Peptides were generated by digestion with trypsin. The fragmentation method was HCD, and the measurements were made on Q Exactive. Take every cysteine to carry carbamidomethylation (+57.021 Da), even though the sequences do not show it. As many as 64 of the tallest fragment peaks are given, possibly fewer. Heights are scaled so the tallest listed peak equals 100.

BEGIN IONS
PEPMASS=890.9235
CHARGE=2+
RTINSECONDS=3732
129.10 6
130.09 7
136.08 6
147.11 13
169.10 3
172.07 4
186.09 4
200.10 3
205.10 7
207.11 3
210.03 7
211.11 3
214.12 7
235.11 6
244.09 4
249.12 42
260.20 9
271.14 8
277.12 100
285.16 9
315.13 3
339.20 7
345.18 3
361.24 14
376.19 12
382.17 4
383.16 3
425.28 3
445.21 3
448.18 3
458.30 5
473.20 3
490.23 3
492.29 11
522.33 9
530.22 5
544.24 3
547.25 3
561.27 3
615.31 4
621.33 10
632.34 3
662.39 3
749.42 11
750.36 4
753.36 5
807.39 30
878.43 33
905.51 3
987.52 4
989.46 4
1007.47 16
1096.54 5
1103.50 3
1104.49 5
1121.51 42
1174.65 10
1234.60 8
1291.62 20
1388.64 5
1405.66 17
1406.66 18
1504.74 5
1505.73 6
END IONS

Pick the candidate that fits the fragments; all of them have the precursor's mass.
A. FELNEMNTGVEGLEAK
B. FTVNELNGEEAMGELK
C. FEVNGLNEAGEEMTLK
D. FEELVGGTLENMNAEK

C = FEVNGLNEAGEEMTLK. How many b and y ions match? 3 for A, 3 for B, 19 for C and 3 for D.

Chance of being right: 99%
Interpreted peaks: y1-H2O at 129.10 | y1-NH3 at 130.09 | y1 at 147.11 | int NG at 172.07 | int VN at 214.12 | int NE at 244.09 | a2 at 249.12 | y2 at 260.20 | int VNG at 271.14 | b2 at 277.12 | int NGL at 285.16 | int NEA at 315.13 | y3 at 361.24 | b3 at 376.19 | b4-NH3 at 473.20 | b4 at 490.23 | y4 at 492.29 | b5-NH3 at 530.22 | b5 at 547.25 | y10^2+ at 561.27 | y5 at 621.33 | y6 at 750.36 | y7 at 807.39 | y8 at 878.43 | y9-H2O at 989.46 | y9 at 1007.47 | y10-H2O at 1103.50 | y10-NH3 at 1104.49 | y10 at 1121.51 | y11 at 1234.60 | y12 at 1291.62 | y13-NH3 at 1388.64 | y13 at 1405.66 | y13 M+1 at 1406.66 | y14 at 1504.74 | y14 M+1 at 1505.73